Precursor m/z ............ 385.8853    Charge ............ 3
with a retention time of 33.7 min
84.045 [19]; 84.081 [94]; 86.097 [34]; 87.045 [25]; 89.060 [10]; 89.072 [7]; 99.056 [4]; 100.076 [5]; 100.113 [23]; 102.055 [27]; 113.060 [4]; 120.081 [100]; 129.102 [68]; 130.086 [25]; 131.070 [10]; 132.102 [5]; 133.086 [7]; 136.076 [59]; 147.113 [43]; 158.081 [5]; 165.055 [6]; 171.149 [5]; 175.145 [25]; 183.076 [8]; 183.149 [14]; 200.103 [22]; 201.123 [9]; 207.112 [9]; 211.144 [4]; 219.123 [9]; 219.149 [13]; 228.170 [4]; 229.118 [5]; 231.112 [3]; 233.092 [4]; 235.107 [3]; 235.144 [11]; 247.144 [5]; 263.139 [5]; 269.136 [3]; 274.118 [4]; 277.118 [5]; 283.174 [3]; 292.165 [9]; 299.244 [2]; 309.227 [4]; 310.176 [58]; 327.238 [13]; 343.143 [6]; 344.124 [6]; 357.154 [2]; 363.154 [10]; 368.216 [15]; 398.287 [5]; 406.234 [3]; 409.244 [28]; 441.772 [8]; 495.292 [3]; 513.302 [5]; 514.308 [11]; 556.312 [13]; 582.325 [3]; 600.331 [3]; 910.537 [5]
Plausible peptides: {"KVVEGSFVYK": "99%"}
Modifications: none; Precursor mass error: +0.4 ppm; Intensity explained: 61%; Bonds covered: 7 of 9; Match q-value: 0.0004; Protein's organism: Homo sapiens; Precursor neutral mass: 1154.634 Da; Order not fixed by the main ion series: K1-V2, E4-G5
Fragment assignments: immonium E-H2O = 84.045, immonium K-NH3 = 84.081, immonium E = 102.055, immonium F = 120.081, y1-H2O = 129.102, y1-NH3 = 130.086, immonium Y = 136.076, y1 = 147.113, b2-NH3 = 211.144, b2 = 228.170, y2-H2O = 292.165, a3 = 299.244, b3-H2O = 309.227, y2 = 310.176, b3 = 327.238, y3 = 409.244, b5-H2O = 495.292, b5 = 513.302, y4 = 556.312, b6-H2O = 582.325, b6 = 600.331

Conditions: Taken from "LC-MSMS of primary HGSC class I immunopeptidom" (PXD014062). Species: Homo sapiens. No enzymatic digestion preceded the measurement of these peptides. Spectra were acquired on Q Exactive HF.